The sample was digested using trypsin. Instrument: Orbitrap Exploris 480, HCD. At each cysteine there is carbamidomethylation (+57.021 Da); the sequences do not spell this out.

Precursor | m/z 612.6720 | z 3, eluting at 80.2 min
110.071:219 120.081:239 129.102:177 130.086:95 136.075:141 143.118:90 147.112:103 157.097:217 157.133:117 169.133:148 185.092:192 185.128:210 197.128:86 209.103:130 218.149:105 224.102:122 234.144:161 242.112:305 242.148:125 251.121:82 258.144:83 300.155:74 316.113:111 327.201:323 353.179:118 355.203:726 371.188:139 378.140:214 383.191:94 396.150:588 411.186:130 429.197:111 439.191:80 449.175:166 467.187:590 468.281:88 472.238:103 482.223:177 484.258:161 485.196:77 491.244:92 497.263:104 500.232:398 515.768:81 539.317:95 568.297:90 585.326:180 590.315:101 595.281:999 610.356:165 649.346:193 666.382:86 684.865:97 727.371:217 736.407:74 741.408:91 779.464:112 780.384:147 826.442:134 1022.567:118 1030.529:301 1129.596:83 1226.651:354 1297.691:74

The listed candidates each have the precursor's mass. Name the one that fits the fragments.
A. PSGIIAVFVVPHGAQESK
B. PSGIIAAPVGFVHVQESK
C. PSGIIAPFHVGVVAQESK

PSGIIAAPVGFVHVQESK (B).

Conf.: very strong, 99%
Ion assignments: 110.071 H immonium, 120.081 F immonium, 129.102 y1-H2O, 130.086 y1-NH3, 147.112 y1, 157.097 a2, 185.092 b2, 224.102 b3-H2O, 234.144 y2, 242.112 b3, 258.144 SGI internal, 468.281 b5, 491.244 y4, 515.768 y9(2+), 539.317 b6, 590.315 y5, 610.356 b7, 649.346 y12(2+), 684.865 y13(2+), 727.371 y6, 741.408 y14(2+), 826.442 y7, 1030.529 y9, 1129.596 y10, 1226.651 y11, 1297.691 y12